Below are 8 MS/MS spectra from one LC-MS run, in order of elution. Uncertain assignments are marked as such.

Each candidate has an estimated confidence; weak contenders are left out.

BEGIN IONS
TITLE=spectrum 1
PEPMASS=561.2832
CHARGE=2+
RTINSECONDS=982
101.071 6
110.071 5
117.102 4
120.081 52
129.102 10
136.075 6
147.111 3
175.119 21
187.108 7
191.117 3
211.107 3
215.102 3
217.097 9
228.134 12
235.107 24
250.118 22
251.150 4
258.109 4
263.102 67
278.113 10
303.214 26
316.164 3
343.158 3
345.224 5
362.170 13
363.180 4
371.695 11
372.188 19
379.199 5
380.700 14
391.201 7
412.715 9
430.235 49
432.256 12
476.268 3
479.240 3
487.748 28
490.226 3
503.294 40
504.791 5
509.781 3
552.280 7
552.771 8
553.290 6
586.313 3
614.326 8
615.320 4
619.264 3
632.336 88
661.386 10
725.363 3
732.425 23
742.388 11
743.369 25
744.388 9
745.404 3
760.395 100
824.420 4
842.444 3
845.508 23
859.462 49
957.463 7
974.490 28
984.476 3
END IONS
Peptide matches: {"FDVQEAEKR": "99%"}
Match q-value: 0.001; Protein match: Transcription termination/antitermination protein NusA (nusA, B2UQQ4); Taxon: Akkermansia muciniphila
Peaks accounted for:
101.071,immonium Q
120.081,immonium F
175.119,y1
187.108,int(DV-CO)
215.102,int(DV)
228.134,int(VQ)
235.107,a2
258.109,int(QE)
263.102,b2
303.214,y2
343.158,int(DVQ)
362.170,b3
371.695,y6-H2O²⁺
372.188,y6-NH3²⁺
380.700,y6²⁺
430.235,y7²⁺
432.256,y3
487.748,y8²⁺
490.226,b4
503.294,y4
552.280,prec-H2O²⁺
552.771,prec-NH3²⁺
614.326,y5-H2O
632.336,y5
742.388,y6-H2O
743.369,y6-NH3
760.395,y6
859.462,y7
957.463,y8-NH3
974.490,y8

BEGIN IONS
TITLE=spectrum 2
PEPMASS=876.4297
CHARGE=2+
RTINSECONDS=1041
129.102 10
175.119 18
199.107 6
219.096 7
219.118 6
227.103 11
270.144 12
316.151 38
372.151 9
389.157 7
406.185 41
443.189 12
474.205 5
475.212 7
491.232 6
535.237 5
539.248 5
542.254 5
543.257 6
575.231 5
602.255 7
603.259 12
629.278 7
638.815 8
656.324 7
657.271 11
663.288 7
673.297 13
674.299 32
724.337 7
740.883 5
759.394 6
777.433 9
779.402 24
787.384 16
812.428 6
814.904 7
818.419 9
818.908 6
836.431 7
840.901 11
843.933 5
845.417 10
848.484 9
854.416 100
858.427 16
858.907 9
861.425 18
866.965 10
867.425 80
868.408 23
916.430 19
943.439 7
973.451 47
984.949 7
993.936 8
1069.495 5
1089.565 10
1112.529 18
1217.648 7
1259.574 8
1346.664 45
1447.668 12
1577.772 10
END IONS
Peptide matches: {"TSVTSFRGPGVQEGC(+71.04)R": "40%", "none of these": "60%"}
Peaks accounted for:
175.119,y1
270.144,b3-H2O
389.157,y3-NH3
406.185,y3
535.237,y4
638.815,y11²⁺
663.288,y5
724.337,y13-NH3²⁺
779.402,b7
818.419,b8-H2O
836.431,b8
867.425,prec-H2O²⁺
916.430,y8
973.451,y9
1089.565,b11
1112.529,y10-NH3
1217.648,b12
1259.574,y11-NH3
1346.664,b13
1447.668,y13-NH3

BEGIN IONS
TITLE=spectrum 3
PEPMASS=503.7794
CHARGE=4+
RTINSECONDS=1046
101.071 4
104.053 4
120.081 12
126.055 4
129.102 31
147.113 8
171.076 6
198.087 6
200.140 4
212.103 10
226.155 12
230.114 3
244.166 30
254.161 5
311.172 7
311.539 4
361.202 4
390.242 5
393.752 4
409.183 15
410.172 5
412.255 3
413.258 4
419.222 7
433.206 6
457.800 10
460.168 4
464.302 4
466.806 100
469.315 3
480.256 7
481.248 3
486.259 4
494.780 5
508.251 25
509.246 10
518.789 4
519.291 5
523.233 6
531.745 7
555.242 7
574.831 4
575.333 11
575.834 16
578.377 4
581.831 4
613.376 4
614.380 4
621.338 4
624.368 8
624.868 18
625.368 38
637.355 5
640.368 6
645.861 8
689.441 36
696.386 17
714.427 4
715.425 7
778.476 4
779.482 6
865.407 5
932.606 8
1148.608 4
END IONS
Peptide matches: {"QS(-18.01)PNVLTQDDPRPLPKPK": "65%", "QSPNVLT(-18.01)QDDPRPLPKPK": "5%", "none of these": "30%"}
Too few site-determining ions to place the modification firmly.
Peaks accounted for (best match):
101.071,a1
129.102,y1-H2O
147.113,y1
198.087,b2
226.155,y2-H2O
244.166,y2
311.172,int(PNV)
311.539,y8³⁺
409.183,b4
460.168,int(TQDD)
464.302,int(PRPL)
466.806,y8²⁺
469.315,y4
480.256,a5
508.251,b5
581.831,y10²⁺
621.338,b6
645.861,y11²⁺
689.441,int(PRPLPK)
696.386,y12²⁺
932.606,y8

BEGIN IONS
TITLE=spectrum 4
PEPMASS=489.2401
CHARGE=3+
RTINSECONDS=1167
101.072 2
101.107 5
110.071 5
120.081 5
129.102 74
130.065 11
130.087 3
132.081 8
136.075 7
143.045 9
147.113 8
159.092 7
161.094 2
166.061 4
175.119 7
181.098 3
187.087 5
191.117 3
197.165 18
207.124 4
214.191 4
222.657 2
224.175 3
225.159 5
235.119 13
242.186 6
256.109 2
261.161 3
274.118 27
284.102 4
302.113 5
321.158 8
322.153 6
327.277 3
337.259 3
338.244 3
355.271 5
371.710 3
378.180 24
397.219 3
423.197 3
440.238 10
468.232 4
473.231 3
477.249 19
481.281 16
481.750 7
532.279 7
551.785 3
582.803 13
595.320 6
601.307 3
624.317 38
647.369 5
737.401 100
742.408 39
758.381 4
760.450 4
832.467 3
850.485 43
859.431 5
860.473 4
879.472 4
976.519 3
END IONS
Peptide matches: {"DWTSPHPLQQEK": "99%"}
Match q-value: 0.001; Protein match: beta-N-acetylhexosaminidase (Amuc_1924, B2UNM1); Taxon: Akkermansia muciniphila
Peaks accounted for:
101.072,immonium Q
101.107,immonium K
110.071,immonium H
129.102,y1-H2O
130.087,y1-NH3
147.113,y1
159.092,immonium W
274.118,a2
284.102,b2-H2O
302.113,b2
322.153,int(SPH)
371.710,y6²⁺
423.197,int(TSPH)
440.238,y7²⁺
582.803,y10²⁺
742.408,y6
879.472,y7
976.519,y8

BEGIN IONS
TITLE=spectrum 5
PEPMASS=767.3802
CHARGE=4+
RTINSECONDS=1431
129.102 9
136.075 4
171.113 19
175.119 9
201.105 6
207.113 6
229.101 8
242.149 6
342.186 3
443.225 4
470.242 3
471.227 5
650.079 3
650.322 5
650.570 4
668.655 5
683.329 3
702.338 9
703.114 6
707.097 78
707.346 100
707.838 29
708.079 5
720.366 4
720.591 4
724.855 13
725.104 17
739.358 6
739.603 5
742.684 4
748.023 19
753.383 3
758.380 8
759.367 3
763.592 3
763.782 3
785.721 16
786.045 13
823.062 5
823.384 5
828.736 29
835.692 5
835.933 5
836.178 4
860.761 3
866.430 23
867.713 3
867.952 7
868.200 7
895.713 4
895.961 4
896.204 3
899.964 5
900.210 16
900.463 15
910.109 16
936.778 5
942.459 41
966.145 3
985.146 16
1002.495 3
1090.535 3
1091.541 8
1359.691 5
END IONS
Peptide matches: {"LGAPMIELHTGC(+71.04)FANHSGRERTEELAR": "30%", "none of these": "70%"}
Peaks accounted for:
171.113,b2
175.119,y1
242.149,b3
342.186,int(PMI)
470.242,b5
471.227,int(PMIE)
668.655,y17³⁺
702.338,y18³⁺
707.097,y24⁴⁺
707.346,y24⁴⁺ iso1
724.855,y25⁴⁺
725.104,y25⁴⁺ iso1
748.023,y19³⁺
785.721,y20³⁺
828.736,y21³⁺
866.430,y22³⁺
910.109,y23³⁺
942.459,y24³⁺
966.145,y25³⁺
985.146,y26³⁺
1002.495,y17²⁺

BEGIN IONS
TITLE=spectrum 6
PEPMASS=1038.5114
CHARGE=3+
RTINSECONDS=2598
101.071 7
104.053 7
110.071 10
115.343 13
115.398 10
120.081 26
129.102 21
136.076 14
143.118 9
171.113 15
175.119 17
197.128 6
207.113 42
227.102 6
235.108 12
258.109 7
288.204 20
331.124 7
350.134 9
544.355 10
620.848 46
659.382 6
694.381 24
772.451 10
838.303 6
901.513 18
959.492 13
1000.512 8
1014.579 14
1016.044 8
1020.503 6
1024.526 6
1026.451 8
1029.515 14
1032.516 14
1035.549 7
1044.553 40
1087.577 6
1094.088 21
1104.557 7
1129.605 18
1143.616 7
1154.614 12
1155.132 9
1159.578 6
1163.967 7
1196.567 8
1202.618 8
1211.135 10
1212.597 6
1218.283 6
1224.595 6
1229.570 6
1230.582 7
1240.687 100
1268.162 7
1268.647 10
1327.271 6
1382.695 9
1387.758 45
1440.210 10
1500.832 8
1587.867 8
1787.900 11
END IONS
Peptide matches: {"SFDGN(+0.98)GNYAVGISDQSIFPEIELDQIKR": "70%", "SFDGNGN(+0.98)YAVGISDQSIFPEIELDQIKR": "25%"}
Too few site-determining ions to place the modification firmly.
Protein match: Large ribosomal subunit protein uL5 (rplE, B2UQM3); Taxon: Akkermansia muciniphila
Peaks accounted for (best match):
101.071,immonium Q
120.081,immonium F
136.076,immonium Y
143.118,int(AV-CO)
171.113,int(AV)
175.119,y1
207.113,a2
227.102,int(PE)
235.108,b2
331.124,int(SDQ)
350.134,b3
544.355,y4
620.848,y10²⁺
659.382,y5
694.381,y11²⁺
838.303,b8-H2O
901.513,y7
959.492,y16²⁺
1014.579,y8
1016.044,y17²⁺
1032.516,prec-H2O³⁺
1035.549,y18-H2O²⁺
1044.553,y18²⁺
1094.088,y19²⁺
1129.605,y20²⁺
1202.618,y21-NH3²⁺
1211.135,y21²⁺
1240.687,y10
1268.162,y22²⁺
1382.695,y25²⁺
1387.758,y11
1440.210,y26²⁺
1500.832,y12
1587.867,y13

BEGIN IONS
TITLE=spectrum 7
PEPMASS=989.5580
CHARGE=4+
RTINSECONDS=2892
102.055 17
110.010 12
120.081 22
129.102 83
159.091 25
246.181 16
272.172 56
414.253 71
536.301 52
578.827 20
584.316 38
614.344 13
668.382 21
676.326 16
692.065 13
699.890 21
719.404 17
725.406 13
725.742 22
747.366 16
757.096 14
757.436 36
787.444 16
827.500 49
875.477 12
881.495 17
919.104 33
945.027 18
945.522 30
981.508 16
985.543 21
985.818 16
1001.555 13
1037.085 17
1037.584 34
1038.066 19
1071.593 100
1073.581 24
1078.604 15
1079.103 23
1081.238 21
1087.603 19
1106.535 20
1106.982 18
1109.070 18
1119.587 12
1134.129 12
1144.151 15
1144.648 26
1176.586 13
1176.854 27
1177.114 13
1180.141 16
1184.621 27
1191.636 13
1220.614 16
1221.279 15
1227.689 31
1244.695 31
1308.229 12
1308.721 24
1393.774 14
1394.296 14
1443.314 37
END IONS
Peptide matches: {"RPLLVAC(+71.04)DLVRPAAVDQLATLAEQIGVPVYKPAPGSR": "30%", "none of these": "70%"}
Peaks accounted for:
102.055,immonium E
536.301,y10²⁺
584.316,y6
614.344,y12²⁺
668.382,int(PLLVAC(+71.04))
725.406,b20³⁺
725.742,b20³⁺ iso1
875.477,y8
945.027,b17²⁺
945.522,b17²⁺ iso1
1001.555,b18²⁺
1037.085,b19²⁺
1037.584,b19²⁺ iso1
1071.593,y10
1078.604,b20-H2O²⁺
1079.103,b20-NH3²⁺
1087.603,b20²⁺
1144.151,b21²⁺
1144.648,b21²⁺ iso1
1227.689,y12
1308.229,b24²⁺
1308.721,b24²⁺ iso1
1393.774,y27-H2O²⁺
1443.314,y28-H2O²⁺

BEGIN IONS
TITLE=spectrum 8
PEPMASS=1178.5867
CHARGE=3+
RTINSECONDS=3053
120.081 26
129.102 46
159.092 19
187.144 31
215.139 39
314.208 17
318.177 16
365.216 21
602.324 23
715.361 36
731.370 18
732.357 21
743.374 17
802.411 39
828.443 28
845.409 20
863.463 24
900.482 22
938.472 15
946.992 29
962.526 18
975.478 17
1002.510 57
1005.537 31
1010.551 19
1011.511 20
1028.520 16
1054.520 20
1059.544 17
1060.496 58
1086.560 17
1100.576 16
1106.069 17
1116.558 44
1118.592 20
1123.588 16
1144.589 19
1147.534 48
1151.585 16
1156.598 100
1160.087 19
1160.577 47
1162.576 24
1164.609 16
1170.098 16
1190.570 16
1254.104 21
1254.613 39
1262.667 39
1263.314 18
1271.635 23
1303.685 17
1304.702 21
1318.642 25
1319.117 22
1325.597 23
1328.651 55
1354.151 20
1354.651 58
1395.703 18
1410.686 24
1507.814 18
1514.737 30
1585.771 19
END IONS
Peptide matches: {"TLVESGQIAEGM(+15.99)SPPAVFLAWGDPS(-18.01)AVAEGHLNGK": "15%", "TLVESGQIAEGM(+15.99)SPPAVFLAWGD(-18.01)PSAVAEGHLNGK": "10%", "TLVESGQIAEGM(+15.99)SPPAVFLAWGDPSAVAE(-18.01)GHLNGK": "10%", "none of these": "65%"}
Too few site-determining ions to place the modification firmly.
Peaks accounted for (best match):
120.081,immonium F
129.102,y1-H2O
159.092,immonium W
187.144,a2
215.139,b2
314.208,b3
318.177,y3
365.216,int(PPAV)
715.361,b7
828.443,b8
1002.510,y20-NH3²⁺
1011.511,b10-NH3
1028.520,b10
1059.544,y21²⁺
1144.589,y12-NH3
1151.585,y23²⁺

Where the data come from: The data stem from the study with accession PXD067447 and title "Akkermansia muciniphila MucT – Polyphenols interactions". Species of origin: Akkermansia muciniphila ATCC BAA-835. Conditions of this sample: strain: MucT (ATCC BAA-835); material: cells; medium: basal medium; treatment: vehicle control; time: 21 h. Enzyme: trypsin. These are HCD spectra acquired on Orbitrap Exploris 480.